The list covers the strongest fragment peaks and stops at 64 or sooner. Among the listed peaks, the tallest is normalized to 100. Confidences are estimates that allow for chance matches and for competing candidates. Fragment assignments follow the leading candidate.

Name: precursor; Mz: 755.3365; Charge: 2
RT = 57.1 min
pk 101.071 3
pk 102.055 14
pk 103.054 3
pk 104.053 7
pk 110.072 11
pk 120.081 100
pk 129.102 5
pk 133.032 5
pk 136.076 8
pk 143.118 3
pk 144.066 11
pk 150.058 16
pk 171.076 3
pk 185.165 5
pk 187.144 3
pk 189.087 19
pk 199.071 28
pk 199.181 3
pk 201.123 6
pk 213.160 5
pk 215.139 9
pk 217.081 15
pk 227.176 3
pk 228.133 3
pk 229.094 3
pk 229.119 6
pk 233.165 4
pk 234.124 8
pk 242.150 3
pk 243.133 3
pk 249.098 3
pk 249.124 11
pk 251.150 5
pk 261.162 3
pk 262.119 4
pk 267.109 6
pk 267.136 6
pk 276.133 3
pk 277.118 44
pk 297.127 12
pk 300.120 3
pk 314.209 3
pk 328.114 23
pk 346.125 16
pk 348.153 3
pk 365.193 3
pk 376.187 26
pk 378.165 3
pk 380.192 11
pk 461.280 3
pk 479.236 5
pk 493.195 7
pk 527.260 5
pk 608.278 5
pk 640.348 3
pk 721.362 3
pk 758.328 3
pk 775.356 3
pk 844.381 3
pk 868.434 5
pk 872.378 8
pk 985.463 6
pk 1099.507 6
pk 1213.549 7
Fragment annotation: 102.055 [Imm-E], 104.053 [Imm-M], 110.072 [Imm-H], 120.081 [Imm-F], 150.058 [y_1], 189.087 [a_2], 199.071 [b_2-H2O], 215.139 [int(IE-CO)], 217.081 [b_2], 228.133 [int(LN)], 229.094 [int(NN)], 233.165 [int(FI-CO)], 234.124 [int(NF-CO)], 243.133 [int(IE)], 249.098 [int(EH-H2O)], 249.124 [int(EF-CO)], 251.150 [int(HL)], 261.162 [int(FI)], 262.119 [int(NF)], 267.109 [int(EH)], 277.118 [int(EF)], 297.127 [y_2], 328.114 [b_3-H2O], 346.125 [b_3], 365.193 [int(HLN)], 378.165 [int(TEF)], 380.192 [int(IEH)], 479.236 [int(HLNN)], 493.195 [b_4], 527.260 [int(FIEH)], 758.328 [y_6-NH3], 775.356 [y_6], 844.381 [a_7], 872.378 [b_7], 985.463 [b_8], 1099.507 [b_9], 1213.549 [b_10]
Peptide candidates:
  DTEFIEHLNNFM (99%)
Calculated mass: 1508.6606 Da
Bonds covered: 9 of 11
Specificity: one end was not made by the enzyme

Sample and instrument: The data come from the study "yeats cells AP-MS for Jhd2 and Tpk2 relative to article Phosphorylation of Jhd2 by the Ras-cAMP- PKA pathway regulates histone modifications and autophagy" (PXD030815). The biological source of the sample is Saccharomyces cerevisiae. Conditions of this sample: material: affinity-purified protein complexes from cell lysate; medium: YPD rich medium; time: grown to OD600 1.0; extract: anti-FLAG or IgG bead affinity purification, on-bead trypsin digest. The sample was digested using trypsin. Fragmentation by HCD; spectra measured on Q Exactive HF.